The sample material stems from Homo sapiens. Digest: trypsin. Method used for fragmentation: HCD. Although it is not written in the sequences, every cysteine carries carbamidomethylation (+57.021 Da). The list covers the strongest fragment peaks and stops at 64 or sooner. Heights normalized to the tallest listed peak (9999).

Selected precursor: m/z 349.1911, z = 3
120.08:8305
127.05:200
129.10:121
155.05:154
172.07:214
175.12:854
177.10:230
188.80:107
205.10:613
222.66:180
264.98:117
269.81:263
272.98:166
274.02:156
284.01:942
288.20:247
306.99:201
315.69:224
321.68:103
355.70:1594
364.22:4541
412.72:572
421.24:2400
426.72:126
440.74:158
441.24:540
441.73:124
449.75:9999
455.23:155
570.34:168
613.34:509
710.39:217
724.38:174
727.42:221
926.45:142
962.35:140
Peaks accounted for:
  175.12 y1+
  288.20 y2+
  222.66 y3++
  315.69 y5++
  727.42 y6+
  364.22 y6++
  421.24 y7++
  449.75 y8++
  205.10 b2+
  613.34 y5-NH3+
  710.39 y6-NH3+
  355.70 y6-NH3++
  412.72 y7-NH3++
  440.74 y8-H2O++
  441.24 y8-NH3++
  177.10 a2+
  172.07 internal GN
  120.08 Imm-F
Suggested sequence: FGNPGERLR
Reliability: 99%
Other candidates: -
Modifications: none | Molecular formula: C45H72N16O13 | Precursor mass error: +4.8 ppm | Matched intensity: 90% | Bonds covered: 7 of 8 | Taxon: Homo sapiens | Neutral mass: 1044.551 Da | Residues whose order the peaks leave open: G5-E6